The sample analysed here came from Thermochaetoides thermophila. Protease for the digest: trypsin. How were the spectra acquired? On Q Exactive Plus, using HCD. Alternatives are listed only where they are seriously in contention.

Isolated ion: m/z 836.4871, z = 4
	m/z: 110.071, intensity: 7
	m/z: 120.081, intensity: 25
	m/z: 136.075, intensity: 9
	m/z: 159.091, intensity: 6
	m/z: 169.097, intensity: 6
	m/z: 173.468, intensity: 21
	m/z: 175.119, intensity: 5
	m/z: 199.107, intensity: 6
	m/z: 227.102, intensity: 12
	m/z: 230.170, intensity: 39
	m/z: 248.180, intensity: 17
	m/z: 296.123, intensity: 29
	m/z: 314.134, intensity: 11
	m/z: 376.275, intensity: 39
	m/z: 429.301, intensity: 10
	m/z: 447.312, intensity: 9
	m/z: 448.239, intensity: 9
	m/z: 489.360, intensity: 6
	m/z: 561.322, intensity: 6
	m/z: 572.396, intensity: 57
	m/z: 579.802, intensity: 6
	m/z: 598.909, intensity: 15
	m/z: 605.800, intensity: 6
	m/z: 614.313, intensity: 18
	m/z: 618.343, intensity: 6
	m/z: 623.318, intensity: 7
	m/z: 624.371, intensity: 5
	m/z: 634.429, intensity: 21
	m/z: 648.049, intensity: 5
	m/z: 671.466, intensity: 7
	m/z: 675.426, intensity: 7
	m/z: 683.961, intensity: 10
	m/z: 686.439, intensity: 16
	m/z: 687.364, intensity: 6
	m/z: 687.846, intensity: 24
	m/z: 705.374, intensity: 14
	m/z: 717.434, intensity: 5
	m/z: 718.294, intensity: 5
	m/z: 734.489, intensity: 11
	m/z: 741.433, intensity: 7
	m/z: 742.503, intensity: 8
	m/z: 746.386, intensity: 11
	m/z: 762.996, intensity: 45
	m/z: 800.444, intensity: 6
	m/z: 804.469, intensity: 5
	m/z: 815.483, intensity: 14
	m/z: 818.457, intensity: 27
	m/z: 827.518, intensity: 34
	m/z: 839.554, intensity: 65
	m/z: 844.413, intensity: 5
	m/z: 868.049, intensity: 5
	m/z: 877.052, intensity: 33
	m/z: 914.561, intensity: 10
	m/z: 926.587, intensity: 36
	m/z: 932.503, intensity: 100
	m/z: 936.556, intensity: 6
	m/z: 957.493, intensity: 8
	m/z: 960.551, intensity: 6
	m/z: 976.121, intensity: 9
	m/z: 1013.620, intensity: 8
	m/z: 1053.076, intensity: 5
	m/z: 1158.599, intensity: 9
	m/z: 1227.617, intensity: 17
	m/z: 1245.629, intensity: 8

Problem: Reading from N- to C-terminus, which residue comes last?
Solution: Lysine, i.e. K.

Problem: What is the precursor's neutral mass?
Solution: Neutral mass = 4 × (m/z − 1.00728) = 3341.919 Da.

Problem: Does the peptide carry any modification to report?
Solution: Yes. On the peptide: a TMT 6/10/11-plex tag on the N-terminus, dioxidation on W1, a TMT 6/10/11-plex tag on K19 and a TMT 6/10/11-plex tag on K25.

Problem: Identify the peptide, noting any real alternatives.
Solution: (+229.16)-W(+31.99)IGSINPESFVVVEGTVAK(+229.16)PAVPVK(+229.16)
Estimated probability: 90%

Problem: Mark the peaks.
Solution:
m/z 932.503: b6
m/z 839.554: y6
m/z 572.396: y3
m/z 762.996: y11++
m/z 230.170: tag ion
m/z 376.275: y1
m/z 926.587: y14++
m/z 827.518: y12++
m/z 877.052: y13++
m/z 296.123: PES-H2O internal
m/z 818.457: b5
m/z 120.081: imm(F)
m/z 634.429: y8++
m/z 1227.617: b9-H2O
m/z 598.909: y7++
m/z 705.374: b4
m/z 227.102: PE internal
m/z 314.134: PES internal
m/z 734.489: y10++
m/z 429.301: AK(+229.16) internal
m/z 683.961: y9++
m/z 976.121: y15++
m/z 1158.599: b8
m/z 448.239: b1
m/z 742.503: y5
m/z 1245.629: b9
m/z 671.466: y4
m/z 159.091: imm(W)
m/z 561.322: b2
m/z 687.364: b4-H2O
m/z 199.107: PE-CO internal
m/z 169.097: PA internal
m/z 800.444: b5-H2O
m/z 618.343: b3
m/z 868.049: y13-H2O++